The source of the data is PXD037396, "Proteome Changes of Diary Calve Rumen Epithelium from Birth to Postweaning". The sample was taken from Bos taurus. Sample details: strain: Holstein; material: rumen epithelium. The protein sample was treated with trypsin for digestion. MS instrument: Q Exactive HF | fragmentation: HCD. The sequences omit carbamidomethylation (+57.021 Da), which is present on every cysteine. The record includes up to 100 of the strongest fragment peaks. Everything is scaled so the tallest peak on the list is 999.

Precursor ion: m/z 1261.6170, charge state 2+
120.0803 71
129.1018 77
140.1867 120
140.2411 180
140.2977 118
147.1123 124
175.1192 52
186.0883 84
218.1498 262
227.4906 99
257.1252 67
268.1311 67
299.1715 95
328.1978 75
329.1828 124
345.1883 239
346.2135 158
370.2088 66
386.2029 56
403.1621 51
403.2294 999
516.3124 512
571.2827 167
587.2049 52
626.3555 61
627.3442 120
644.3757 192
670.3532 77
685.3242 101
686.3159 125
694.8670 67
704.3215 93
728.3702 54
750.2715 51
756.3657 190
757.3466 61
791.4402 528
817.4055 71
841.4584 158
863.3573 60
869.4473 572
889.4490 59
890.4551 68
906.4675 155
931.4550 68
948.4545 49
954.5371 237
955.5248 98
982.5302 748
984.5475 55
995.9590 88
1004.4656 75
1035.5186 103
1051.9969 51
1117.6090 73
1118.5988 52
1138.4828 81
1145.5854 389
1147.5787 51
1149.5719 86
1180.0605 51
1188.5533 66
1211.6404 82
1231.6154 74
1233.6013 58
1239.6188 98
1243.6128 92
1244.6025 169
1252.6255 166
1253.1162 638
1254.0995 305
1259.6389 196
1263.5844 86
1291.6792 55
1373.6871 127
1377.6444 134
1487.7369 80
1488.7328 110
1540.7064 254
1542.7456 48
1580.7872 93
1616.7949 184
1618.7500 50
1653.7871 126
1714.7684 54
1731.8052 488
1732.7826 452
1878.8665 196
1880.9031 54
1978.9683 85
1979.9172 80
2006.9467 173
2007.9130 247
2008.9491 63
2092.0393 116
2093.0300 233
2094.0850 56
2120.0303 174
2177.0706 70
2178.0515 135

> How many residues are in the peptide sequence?
22 residues long.

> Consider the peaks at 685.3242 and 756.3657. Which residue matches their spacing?
They sit 71.0415 apart, and that matches alanine (A) (residue mass 71.0371).

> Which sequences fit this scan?
TSRPENAIIYNNNEDFQIGQAK, probability 99%

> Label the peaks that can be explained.
y1 +K = 147.1123, y2 +A = 218.1498, y3 +Q = 346.2135, y4 +G = 403.2294, y5 +I = 516.3124, y6 +Q = 644.3757, y7 +F = 791.4402, y8 +D = 906.4675, y9 +E = 1035.5186, y10 +N = 1149.5719, y11 +N = 1263.5844, y12 +N = 1377.6444, y13 +Y = 1540.7064, y14 +I = 1653.7871, y19 = 2178.0515, b3 +TSR = 345.1883, b5 +PE = 571.2827, b6 +N = 685.3242, b7 +A = 756.3657, b8 +I = 869.4473, b9 +I = 982.5302, b10 +Y = 1145.5854, b11 +N = 1259.6389, b12 +N = 1373.6871, b13 +N = 1487.7369, b14 +E = 1616.7949, b15 +D = 1731.8052, b16 +F = 1878.8665, b17 +Q = 2006.9467, b18 +I = 2120.0303, b21^2 +GQA = 1188.5533, y1-18 = 129.1018, y3-18 = 328.1978, y3-17 = 329.1828, y4-17 = 386.2029, y6-17 = 627.3442, y8-17 = 889.4490, b15-17 = 1714.7684, b18-17^2 = 1051.9969, b21-17^2 = 1180.0605, a7 = 728.3702, a8 = 841.4584, a9 = 954.5371, parent-18^2 = 1252.6255, parent-17^2 = 1253.1162, int(NA) = 186.0883, int(GQA) = 257.1252, int(NAI) = 299.1715, int(IGQA) = 370.2088, immonium F = 120.0803, b13 M+1 = 1488.7328

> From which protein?
Transketolase (TKT, A7Z014), residues 472 to 493.

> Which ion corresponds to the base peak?
The peak at m/z 403.2294 belongs to y4, i.e. the last 4 residues (GQAK), charge 1+.

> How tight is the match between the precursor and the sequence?
The expected m/z is 1261.6171, making the error -0.1 ppm.

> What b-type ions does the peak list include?
b3, b5, b6, b7, b8, b9, b10, b11, b12, b13, b14, b15, b16, b17, b18 and b21.